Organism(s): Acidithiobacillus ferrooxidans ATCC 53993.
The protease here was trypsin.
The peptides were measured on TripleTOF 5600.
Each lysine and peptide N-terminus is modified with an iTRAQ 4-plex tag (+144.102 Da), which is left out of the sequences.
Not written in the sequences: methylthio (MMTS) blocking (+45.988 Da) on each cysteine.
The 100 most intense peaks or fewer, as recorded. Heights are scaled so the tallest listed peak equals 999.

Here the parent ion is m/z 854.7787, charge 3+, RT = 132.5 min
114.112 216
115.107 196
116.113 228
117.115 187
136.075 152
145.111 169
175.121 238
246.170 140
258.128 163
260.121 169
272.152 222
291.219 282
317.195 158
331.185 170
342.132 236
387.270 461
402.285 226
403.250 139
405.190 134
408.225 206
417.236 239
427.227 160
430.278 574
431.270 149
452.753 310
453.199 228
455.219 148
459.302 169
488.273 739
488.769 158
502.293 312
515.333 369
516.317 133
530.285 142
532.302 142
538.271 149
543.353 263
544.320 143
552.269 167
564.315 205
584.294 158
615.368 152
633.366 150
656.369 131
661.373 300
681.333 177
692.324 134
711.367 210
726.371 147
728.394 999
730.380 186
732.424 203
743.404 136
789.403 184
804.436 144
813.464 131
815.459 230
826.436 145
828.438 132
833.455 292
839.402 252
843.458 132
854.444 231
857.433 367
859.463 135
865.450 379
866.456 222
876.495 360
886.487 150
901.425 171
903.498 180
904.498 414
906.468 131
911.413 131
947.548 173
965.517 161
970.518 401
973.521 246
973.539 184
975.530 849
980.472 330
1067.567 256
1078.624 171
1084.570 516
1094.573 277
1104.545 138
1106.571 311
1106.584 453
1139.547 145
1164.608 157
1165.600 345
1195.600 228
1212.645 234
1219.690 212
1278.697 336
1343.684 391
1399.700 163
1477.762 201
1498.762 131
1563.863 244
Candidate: DKEATAAMLMQNLEPEDLVR
Probability: 0.99
Mods: only the fixed ones; Chemical formula: C103[13C]6H184N28[15N]2O36S2; Monoisotopic mass: 2561.3073 Da; Intensity explained: 44%; From protein: ATP-dependent Clp protease ATP-binding subunit ClpX (clpX, B5EQ29); Protein positions: 276-295; Species: Acidithiobacillus ferrooxidans
Assigned peaks: reporter at 114.112 | reporter at 115.107 | reporter at 116.113 | reporter at 117.115 | whole tag at 145.111 | y1 at 175.121 | b3²⁺ at 331.185 | internal-PED at 342.132 | y3 at 387.270 | b5-H2O²⁺ at 408.225 | b5²⁺ at 417.236 | b6²⁺ at 452.753 | b7²⁺ at 488.273 | y4 at 502.293 | b3 at 661.373 | y6-NH3 at 711.367 | y6 at 728.394 | b4 at 732.424 | b5-H2O at 815.459 | b5 at 833.455 | y7 at 857.433 | y15²⁺ at 865.450 | b6-H2O at 886.487 | b6 at 904.498 | y8 at 970.518 | b7 at 975.530 | y9 at 1084.570 | b8 at 1106.571 | y10-NH3 at 1195.600 | y10 at 1212.645 | y11 at 1343.684